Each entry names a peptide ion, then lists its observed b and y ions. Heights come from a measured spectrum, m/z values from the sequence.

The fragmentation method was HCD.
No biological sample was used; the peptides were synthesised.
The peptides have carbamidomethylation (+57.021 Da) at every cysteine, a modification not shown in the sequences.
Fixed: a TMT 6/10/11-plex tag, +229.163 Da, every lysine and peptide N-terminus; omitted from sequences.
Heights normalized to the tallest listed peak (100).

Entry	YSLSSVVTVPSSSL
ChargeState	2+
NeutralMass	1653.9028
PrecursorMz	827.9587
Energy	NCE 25
m/z (Th);Relative intensity;ion
219.134;2.00;y2
306.166;3.00;y3
393.198;1.00;y4
490.251;100.00;y5
589.319;4.00;y6
680.382;2.00;b4
767.414;4.00;b5
866.482;13.00;b6
965.551;13.00;b7
1066.598;16.00;b8
1165.667;24.00;b9

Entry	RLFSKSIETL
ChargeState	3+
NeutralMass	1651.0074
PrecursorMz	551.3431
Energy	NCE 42
m/z (Th);Relative intensity;ion
132.102;100.00;y1
193.639;39.57;b1++
233.150;95.83;y2
250.181;8.34;b2++
386.271;25.00;b1
545.860;31.26;b5++
589.377;95.83;b6++
633.879;10.41;y9++
645.919;54.17;b7++
646.424;29.17;b3
710.440;91.66;b8++
733.456;18.76;b4
1006.598;16.67;y7

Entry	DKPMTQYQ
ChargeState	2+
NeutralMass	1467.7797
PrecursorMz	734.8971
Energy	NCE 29
m/z (Th);Relative intensity;ion
147.076;25.00;y1
310.140;17.00;y2
345.197;36.01;b1
465.778;13.00;b4++
516.302;20.00;b5++
580.331;100.00;b6++
661.863;66.99;b7++
702.455;8.00;b2
767.339;6.00;y6
930.548;6.00;b4
1031.596;4.00;b5
1124.597;12.00;y7
1159.655;8.00;b6
1322.718;2.00;b7

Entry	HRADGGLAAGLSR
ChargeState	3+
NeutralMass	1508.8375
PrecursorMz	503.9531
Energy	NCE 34
m/z (Th);Relative intensity;ion
175.119;17.00;y1
297.687;1.00;b3++
355.201;40.99;b4++
367.229;3.00;b1
383.712;2.00;b5++
412.222;8.00;b6++
432.257;6.00;y4
468.764;12.00;b7++
503.294;29.00;y5
504.283;100.00;b8++
539.801;4.00;b9++
568.312;12.00;b10++
572.315;1.00;y12++
574.331;8.00;y6
624.854;2.00;b11++
668.370;3.00;b12++
687.415;1.00;y7
709.394;1.00;b4
744.436;1.00;y8
801.458;18.99;y9
823.437;3.00;b6
916.485;2.00;y10
936.521;3.00;b7
987.522;2.00;y11
1135.617;2.00;b10

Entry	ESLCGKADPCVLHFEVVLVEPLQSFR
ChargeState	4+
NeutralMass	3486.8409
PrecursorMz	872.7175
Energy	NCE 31
m/z (Th);Relative intensity;ion
175.119;4.76;y1
642.671;28.56;b13+++
660.355;100.00;b8++
691.694;19.04;b14+++
734.708;76.17;b15+++
747.415;52.39;y6
767.731;76.17;b16+++
788.897;9.52;b10++
800.753;57.13;b17+++
838.431;52.39;b11++
850.462;4.76;y14++
876.457;42.85;y7
894.973;42.85;b12++
914.485;4.76;b20+++
963.503;9.52;b13++
975.526;52.39;y8
1085.080;9.52;y18++
1088.610;47.61;y9
1187.678;38.09;y10
1286.747;19.04;y11
1415.789;19.04;y12
1562.858;9.52;y13

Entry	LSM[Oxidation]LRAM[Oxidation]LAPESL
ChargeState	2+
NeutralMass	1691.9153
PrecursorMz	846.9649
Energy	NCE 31
m/z (Th);Relative intensity;ion
219.134;13.05;y2
343.254;39.14;b1
430.286;8.70;b2
445.229;100.00;y4
516.266;13.05;y5
532.793;4.35;b7++
577.322;4.35;b3
589.335;8.70;b8++
624.854;43.48;b9++
673.380;4.35;b10++
737.902;30.44;b11++
781.418;21.74;b12++
1248.701;13.05;b9
1474.796;4.35;b11

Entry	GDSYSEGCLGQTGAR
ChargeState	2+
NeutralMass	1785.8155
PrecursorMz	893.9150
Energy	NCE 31
m/z (Th);Relative intensity;ion
175.119;25.00;y1
287.192;10.00;b1
303.178;10.00;y3
402.219;100.00;b2
404.225;10.00;y4
489.251;14.00;b3
532.284;3.00;y5
589.305;18.99;y6
652.314;28.00;b4
702.389;13.00;y7
739.346;20.00;b5
862.420;10.00;y8
868.389;54.00;b6
919.441;66.02;y9
925.410;13.00;b7
1048.484;16.00;y10
1085.441;30.00;b8
1135.516;29.00;y11
1198.525;25.00;b9
1298.579;18.01;y12
1383.605;24.00;b11
1385.611;93.02;y13
1484.652;12.00;b12
1500.638;5.00;y14
1541.674;4.00;b13
1612.711;13.00;b14

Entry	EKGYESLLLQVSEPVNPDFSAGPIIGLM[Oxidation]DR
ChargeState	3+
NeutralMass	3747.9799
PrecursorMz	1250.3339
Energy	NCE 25
m/z (Th);Relative intensity;ion
607.287;29.17;y5
633.361;4.17;b7++
689.903;16.66;b8++
720.371;12.50;y6
746.445;25.00;b9++
752.877;8.33;y14++
809.898;8.33;y15++
810.474;50.00;b10++
860.008;66.65;b11++
903.524;25.00;b12++
907.959;41.67;y17++
930.508;12.50;y8
968.046;100.00;b13++
972.480;4.17;y18++
987.529;25.00;y9
1015.996;4.17;y19++
1058.566;12.50;y10
1066.106;29.17;b15++
1123.128;62.50;b16++
1145.598;16.66;y11
1292.667;8.33;y12
1302.702;8.33;b19++
1346.218;8.33;b20++
1378.798;8.33;b8
1381.736;8.33;b21++
1491.882;8.33;b9
1504.746;33.33;y14
1515.315;4.17;b24++
1571.857;4.17;b25++
1618.789;8.33;y15
1719.009;4.17;b11
1814.911;20.84;y17
1935.084;8.33;b13

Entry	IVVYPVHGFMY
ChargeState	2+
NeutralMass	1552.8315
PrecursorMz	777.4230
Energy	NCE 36
m/z (Th);Relative intensity;ion
182.081;2.00;y1
313.122;5.00;y2
343.254;17.00;b1
442.323;27.00;b2
519.321;20.00;b7++
541.391;56.98;b3
547.832;42.99;b8++
621.366;6.00;b9++
654.270;10.00;y5
704.454;100.00;b4
801.507;14.00;b5
850.392;4.00;y7
900.576;79.98;b6
1013.455;1.00;y8

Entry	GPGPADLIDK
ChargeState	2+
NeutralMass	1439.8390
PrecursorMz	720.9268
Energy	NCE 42
m/z (Th);Relative intensity;ion
287.192;58.01;b1
376.276;100.00;y1
384.244;5.00;b2
441.266;24.00;b3
491.303;33.01;y2
604.387;23.00;y3
609.356;13.00;b5
717.471;35.01;y4
724.383;75.00;b6
832.498;13.00;y5
837.467;16.00;b7
950.551;11.00;b8
1000.588;11.00;y7
1057.609;7.00;y8
1065.578;20.00;b9
1154.662;6.00;y9

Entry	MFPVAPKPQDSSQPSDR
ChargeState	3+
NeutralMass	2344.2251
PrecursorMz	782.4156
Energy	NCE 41
m/z (Th);Relative intensity;ion
175.119;64.01;y1
290.146;3.00;y2
361.211;100.00;b1
377.178;2.00;y3
474.231;22.00;y4
508.279;71.00;b2
602.289;2.00;y5
605.332;10.00;b3
615.378;8.00;b7++
689.321;5.00;y6
704.400;21.00;b4
737.378;1.00;y11++
775.437;13.00;b5
776.353;39.99;y7
785.447;3.00;b10++
785.905;9.00;y12++
821.423;3.00;y13++
872.490;1.00;b6
891.380;5.00;y8
919.484;2.00;y15++
1019.439;2.00;y9
1116.492;21.00;y10
1570.802;3.00;y12

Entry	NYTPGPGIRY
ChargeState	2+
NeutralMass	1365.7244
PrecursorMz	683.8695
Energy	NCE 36
m/z (Th);Relative intensity;ion
182.081;3.00;y1
338.182;7.00;y2
344.213;50.98;b1
380.211;1.00;y7++
451.266;3.00;y3
507.276;50.98;b2
508.288;6.00;y4
593.333;28.00;b9++
605.341;12.00;y5
608.324;100.00;b3
662.362;23.00;y6
705.377;1.00;b4
759.415;79.00;y7
762.398;54.98;b5
860.462;31.01;y8
916.473;39.99;b7
1023.526;24.00;y9
1029.557;11.00;b8